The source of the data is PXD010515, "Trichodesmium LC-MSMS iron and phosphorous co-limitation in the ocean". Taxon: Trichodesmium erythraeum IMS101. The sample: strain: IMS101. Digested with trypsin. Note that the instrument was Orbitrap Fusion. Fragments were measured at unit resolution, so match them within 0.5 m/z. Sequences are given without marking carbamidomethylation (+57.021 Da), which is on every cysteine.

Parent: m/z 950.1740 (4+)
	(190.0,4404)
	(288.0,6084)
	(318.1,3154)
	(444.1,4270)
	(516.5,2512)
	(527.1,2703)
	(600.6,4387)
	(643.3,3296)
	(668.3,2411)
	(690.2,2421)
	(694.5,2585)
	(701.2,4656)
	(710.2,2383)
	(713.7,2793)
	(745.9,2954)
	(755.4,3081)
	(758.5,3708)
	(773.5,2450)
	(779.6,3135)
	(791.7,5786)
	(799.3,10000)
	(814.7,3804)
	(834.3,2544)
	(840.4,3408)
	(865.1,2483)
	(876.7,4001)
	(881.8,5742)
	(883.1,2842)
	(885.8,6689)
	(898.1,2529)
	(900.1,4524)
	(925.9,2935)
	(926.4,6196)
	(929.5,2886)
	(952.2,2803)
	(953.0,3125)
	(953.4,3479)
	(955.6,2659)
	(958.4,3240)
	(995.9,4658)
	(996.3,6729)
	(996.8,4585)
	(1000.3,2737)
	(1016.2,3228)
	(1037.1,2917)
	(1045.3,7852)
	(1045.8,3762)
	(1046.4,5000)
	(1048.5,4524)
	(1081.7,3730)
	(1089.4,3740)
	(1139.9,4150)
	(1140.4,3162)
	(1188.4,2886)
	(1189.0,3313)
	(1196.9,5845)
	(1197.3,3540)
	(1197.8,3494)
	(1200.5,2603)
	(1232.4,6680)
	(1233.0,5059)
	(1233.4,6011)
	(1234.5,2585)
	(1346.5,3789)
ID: (+42.01)-M(+15.99)QGSTIDTTNNLADTSVSSTSVEAEHHEEHQDLR
Reliability: 99%
Could also be: -
Modified residues: acetylation on the N-terminus and oxidation on M1 | Calculated mass: 3796.6718 Da | Mass error: -1.3 ppm | Intensity explained: 29% | Bond coverage: 12 of 33 | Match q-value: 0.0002 | Source protein: Oxidase aa(3) subunit 3 (Tery_1777, Q114N8) | Residues: 1-34 | Precursor neutral mass: 3796.667 Da | Order not shown by the fragments: G3-N10, N11-L12, T15-S16, S18-E25, H30-D32, L33-R34
Marked peaks: 288.0 y2; 668.3 y5; 926.4 y7; 1200.5 y9; 996.3 y17^2; 1045.3 y18^2; 1139.9 y20^2; 1196.9 y21^2; 1232.4 y22^2; 1346.5 y24^2; 898.1 y24^3; 190.0 b1; 318.1 b2; 952.2 y16^2 or b27-H2O^3; 1089.4 y19^2 or b10-H2O; 1188.4 y21-H2O^2 or y21-NH3^2